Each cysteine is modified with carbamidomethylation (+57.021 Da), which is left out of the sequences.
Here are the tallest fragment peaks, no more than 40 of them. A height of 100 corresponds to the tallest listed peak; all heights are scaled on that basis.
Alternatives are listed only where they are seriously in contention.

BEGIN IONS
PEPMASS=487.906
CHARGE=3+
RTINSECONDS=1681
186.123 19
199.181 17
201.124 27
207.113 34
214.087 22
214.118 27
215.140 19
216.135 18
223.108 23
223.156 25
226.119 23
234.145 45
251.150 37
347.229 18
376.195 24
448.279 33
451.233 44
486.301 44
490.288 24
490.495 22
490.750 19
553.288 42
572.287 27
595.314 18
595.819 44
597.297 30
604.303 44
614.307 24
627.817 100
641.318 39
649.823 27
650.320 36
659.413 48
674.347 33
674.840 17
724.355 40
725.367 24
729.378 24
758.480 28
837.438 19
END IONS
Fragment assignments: a2 = 207.11 | y2-H2O = 216.14 | y2 = 234.15 | y3 = 347.23 | y4 = 448.28 | y11^2 = 614.31 | y12-NH3^2 = 641.32 | y12^2 = 649.82 | y12^2 iso1 = 650.32
Best hit: YAGKD[Dehydrated]GYNYTLSK
Match probability: 35%
Precursor neutral mass: 1460.696 Da

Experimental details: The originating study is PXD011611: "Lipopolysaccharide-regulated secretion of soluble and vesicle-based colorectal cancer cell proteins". The sample comes from Homo sapiens. Recorded for this sample: health: colorectal cancer. Digestion protease: trypsin. Which instrument and fragmentation? Q Exactive and HCD.